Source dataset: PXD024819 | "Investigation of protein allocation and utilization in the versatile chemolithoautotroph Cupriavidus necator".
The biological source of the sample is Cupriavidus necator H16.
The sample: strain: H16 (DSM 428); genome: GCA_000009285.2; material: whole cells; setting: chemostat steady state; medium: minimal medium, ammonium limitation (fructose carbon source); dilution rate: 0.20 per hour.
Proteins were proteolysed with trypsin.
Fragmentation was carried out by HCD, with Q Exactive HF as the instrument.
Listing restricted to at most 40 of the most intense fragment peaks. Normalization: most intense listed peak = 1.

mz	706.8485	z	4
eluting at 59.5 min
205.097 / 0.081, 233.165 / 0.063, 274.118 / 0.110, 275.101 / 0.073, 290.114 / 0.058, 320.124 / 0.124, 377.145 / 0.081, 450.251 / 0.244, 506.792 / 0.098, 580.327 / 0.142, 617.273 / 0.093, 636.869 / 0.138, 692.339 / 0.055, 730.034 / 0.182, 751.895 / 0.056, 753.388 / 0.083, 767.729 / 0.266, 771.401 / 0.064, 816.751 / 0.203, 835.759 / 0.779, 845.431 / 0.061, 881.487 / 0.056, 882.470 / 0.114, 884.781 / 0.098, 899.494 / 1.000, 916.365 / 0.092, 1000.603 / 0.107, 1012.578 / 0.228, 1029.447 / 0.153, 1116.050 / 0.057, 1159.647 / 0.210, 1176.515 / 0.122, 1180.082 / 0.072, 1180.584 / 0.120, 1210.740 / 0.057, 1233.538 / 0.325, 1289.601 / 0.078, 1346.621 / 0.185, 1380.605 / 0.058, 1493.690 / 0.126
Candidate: DGFGFLIRDDGEDDIFLPERELQK
Confidence in the match: probable
Other possibilities: -
Modifications: none
Formula: C126H190N32O42
Precursor mass error: -2.3 ppm
Share of listed intensity explained: 67%
Neutral mass: 2823.365 Da
Residues the ladder does not order: D1-G2, R8-E12, P18-K24
Fragment assignments:
205.097: internal-GF
320.124: b3
377.145: b4
450.251: y7²⁺
506.792: y8²⁺
580.327: y9²⁺
636.869: y10²⁺
692.339: y17³⁺
730.034: y18³⁺
751.895: y12²⁺
753.388: internal-PERELQ
767.729: y19³⁺
816.751: y20³⁺
835.759: y21³⁺
881.487: y7-H2O
882.470: y7-NH3
884.781: y22³⁺
899.494: y7
1012.578: y8
1159.647: y9